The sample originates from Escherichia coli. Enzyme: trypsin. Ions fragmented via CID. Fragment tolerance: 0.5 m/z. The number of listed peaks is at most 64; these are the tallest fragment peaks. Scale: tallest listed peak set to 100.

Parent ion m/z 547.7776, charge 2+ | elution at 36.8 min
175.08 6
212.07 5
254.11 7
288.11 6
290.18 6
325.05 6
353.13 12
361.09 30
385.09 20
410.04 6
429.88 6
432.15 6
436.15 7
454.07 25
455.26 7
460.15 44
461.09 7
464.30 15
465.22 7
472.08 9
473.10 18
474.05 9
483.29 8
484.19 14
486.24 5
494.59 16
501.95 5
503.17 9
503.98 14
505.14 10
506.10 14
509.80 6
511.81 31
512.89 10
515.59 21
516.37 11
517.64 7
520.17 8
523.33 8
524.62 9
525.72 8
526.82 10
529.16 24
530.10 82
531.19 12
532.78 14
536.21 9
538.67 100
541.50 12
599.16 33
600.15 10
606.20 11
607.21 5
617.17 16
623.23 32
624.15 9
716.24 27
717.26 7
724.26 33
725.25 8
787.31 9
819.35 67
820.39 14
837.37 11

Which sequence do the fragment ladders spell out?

Precursor m/z = 547.7776, charge = 2+, neutral mass = 1093.541 Da.

y series, reading in from the C-terminus, initial value water plus a proton (19.018):
y1 175.08: +156.06 = R
y2 290.18: +115.10 = D
y3 361.09: +70.91 = A
y4 460.15: +99.06 = V
y5 623.23: +163.08 = Y
y6 724.26: +101.03 = T
y7 837.37: +113.11 = L/I
Spacing between the final y ion and MH+: 257.18 = a gap that may be A + W, or C(+57.02) + P, or E + K/Q, or R + T (this step gives no order)

From these steps alone: <257.18>LTYVADR. Mass does not tell L from I, so L stands for either.

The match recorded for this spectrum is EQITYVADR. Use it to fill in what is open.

257.18 = EQ (calculated 257.101)
Peptide mass: 1093.540 Da (calculated).

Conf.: 99%
Fragment matches:
  175.08 y1
  290.18 y2
  361.09 y3
  460.15 y4
  623.23 y5
  724.26 y6
  837.37 y7
  483.29 y8 2+
  472.08 b4
  606.20 y5-NH3
  353.13 b3-H2O
  454.07 b4-H2O
  617.17 b5-H2O
  716.24 b6-H2O
  787.31 b7-H2O
  538.67 p-H2O 2+
  461.09 y4 isotope
  624.15 y5 isotope
  725.25 y6 isotope